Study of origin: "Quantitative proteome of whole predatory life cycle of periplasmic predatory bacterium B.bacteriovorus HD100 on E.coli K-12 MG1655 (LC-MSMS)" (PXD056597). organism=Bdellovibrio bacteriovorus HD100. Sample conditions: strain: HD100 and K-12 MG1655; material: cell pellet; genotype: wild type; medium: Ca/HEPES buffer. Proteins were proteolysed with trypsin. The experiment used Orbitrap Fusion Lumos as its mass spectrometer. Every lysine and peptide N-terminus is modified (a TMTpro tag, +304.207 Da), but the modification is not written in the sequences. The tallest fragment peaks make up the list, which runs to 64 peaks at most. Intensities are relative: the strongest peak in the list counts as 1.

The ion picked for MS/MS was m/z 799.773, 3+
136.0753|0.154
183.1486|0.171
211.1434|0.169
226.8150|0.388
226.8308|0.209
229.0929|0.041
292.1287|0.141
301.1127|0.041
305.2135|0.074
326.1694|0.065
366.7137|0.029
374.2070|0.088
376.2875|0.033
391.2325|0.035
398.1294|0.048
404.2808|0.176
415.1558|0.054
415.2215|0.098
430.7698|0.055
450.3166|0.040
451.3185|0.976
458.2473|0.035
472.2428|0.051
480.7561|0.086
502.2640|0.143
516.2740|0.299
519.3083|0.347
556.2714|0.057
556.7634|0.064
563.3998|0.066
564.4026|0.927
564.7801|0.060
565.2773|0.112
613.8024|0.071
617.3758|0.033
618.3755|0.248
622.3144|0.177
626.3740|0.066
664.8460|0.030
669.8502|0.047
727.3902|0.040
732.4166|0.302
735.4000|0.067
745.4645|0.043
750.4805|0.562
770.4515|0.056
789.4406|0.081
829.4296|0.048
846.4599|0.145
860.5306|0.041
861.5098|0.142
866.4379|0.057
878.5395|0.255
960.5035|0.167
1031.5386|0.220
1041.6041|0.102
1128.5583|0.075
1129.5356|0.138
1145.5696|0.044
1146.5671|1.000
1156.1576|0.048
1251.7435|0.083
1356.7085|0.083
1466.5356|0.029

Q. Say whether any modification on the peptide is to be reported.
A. No.

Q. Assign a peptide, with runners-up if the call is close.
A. VDVNGGNADPLYQWLK
Probability correct: 99%

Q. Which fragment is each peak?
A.
ion	m/z
Imm-Y	136.0753
int(PL-CO)	183.1486
int(PL)	211.1434
int(NGG)	229.0929
int(YQ)	292.1287
int(NAD)	301.1127
tag ion	305.2135
int(DPL)	326.1694
int(PLY)	374.2070
a1	376.2875
b1	404.2808
y1	451.3185
int(PLYQ)	502.2640
b2	519.3083
y2	564.4026
b3	618.3755
y7++	626.3740
b4	732.4166
y3	750.4805
b5	789.4406
b6-NH3	829.4296
b6	846.4599
y4-H2O	860.5306
y4-NH3	861.5098
y4	878.5395
b7	960.5035
b8	1031.5386
y5	1041.6041
b9-H2O	1128.5583
b9-NH3	1129.5356
b9	1146.5671
y7	1251.7435
b11	1356.7085